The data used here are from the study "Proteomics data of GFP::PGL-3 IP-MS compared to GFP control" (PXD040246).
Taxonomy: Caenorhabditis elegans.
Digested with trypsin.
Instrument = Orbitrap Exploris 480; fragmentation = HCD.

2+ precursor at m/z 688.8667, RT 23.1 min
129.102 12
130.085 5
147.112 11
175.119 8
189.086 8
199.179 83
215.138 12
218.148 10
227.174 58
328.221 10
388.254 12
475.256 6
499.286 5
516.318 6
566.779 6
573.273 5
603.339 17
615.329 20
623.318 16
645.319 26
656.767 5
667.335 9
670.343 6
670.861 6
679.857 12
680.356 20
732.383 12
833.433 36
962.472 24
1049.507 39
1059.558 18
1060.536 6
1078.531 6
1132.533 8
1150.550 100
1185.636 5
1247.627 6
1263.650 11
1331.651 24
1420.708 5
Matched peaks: 147.112 (y1 +K), 218.148 (y2 +A), 388.254 (y4 +GL), 516.318 (y5 +Q), 603.339 (y6 +S), 732.383 (y7 +E), 833.433 (y8 +T), 962.472 (y9 +E), 1049.507 (y10 +S), 1150.550 (y11 +T), 1263.650 (y12 +L), 227.174 (b2 +IL), 328.221 (b3 +T), 129.102 (y1-H2O), 130.085 (y1-NH3), 499.286 (y5-NH3), 1132.533 (y11-H2O), 566.779 (y11-H2O++), 623.318 (y12-H2O++), 199.179 (a2), 679.857 (p-H2O++), 680.356 (p-NH3++), 189.086 (TS internal), 215.138 (LT internal)
Call: ILTSETESQGLAK [firm, 99%]
Modified residues: none | Chemical formula: C58H101N15O23 | Precursor mass error: -0.5 ppm | Share of listed intensity explained: 77% | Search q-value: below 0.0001 | Taxon: Caenorhabditis elegans | Neutral mass: 1375.719 Da | Stretches of unproven order: G10-L11